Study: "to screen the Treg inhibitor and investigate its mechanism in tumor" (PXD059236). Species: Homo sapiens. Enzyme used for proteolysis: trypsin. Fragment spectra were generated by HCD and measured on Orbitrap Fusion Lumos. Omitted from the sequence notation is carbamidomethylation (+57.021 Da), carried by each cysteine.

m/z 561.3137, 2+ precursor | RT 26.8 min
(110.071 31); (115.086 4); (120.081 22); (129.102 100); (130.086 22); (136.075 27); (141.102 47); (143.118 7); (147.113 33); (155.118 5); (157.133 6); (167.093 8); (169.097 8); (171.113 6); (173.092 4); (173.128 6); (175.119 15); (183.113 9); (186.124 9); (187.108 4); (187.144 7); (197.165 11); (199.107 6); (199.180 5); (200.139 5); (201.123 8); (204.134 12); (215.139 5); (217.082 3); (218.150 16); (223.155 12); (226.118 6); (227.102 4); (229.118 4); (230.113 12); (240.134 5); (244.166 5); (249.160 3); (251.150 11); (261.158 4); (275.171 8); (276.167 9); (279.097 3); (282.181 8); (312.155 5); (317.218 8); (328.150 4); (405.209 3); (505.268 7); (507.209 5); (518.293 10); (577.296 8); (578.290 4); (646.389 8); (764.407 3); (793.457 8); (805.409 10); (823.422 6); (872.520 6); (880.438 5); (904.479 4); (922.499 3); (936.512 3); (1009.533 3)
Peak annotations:
- y1, 147.113
- y2, 218.150
- b3, 405.209
- b4, 518.293
- b7, 904.479
- y1-18, 129.102
- y1-17, 130.086
- y2-18, 200.139
- y2-17, 201.123
- b2-18, 240.134
- imm(F), 120.081
Proposed peptides:
1. KEFIEKEAK [fair, 70%]
Precursor neutral mass: 1120.613 Da
Likely co-fragmented peptide: LSEFKLETR (2+, m/z 561.81): y1 175.119, y2 276.167, y5 646.389, y6 793.457, y7 922.499, y8 1009.533